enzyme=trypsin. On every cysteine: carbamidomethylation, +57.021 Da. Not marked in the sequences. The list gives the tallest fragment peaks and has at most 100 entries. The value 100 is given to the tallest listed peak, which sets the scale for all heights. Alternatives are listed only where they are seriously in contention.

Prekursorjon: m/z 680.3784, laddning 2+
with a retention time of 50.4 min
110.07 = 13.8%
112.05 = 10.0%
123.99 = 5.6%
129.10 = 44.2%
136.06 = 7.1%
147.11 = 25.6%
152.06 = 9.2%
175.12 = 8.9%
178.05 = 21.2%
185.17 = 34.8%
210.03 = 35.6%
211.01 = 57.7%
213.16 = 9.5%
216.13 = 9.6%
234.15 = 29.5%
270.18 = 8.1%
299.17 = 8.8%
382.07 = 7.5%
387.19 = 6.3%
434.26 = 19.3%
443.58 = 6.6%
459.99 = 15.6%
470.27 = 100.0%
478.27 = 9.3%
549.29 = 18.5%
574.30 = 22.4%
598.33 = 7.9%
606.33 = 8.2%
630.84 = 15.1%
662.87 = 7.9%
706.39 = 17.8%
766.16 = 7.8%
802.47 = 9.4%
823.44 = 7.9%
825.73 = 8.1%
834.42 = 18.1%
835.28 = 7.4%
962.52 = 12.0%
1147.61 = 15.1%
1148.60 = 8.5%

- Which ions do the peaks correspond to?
  y1 +K: 147.11
y2 +S: 234.15
y4 +SI: 434.26
y5 +N[+0.9840]: 549.29
y8 +DAV: 834.42
y9 +K: 962.52
y11 +GQ: 1147.61
y11^2: 574.30
b2 +VI: 213.16
b3 +G: 270.18
y1-H2O: 129.10
y2-H2O: 216.13
a2: 185.17
IGQ internal: 299.17

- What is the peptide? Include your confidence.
  VIGQKDAVN[+0.9840]SISK (very strong, 99%)

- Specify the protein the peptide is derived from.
  ATP-dependent Clp protease ATP-binding subunit ClpC (clpC, Q99W78), residues 510 to 522.

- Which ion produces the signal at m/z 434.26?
  What appears at m/z 434.26 is y4, namely the last 4 residues (SISK), charge 1+.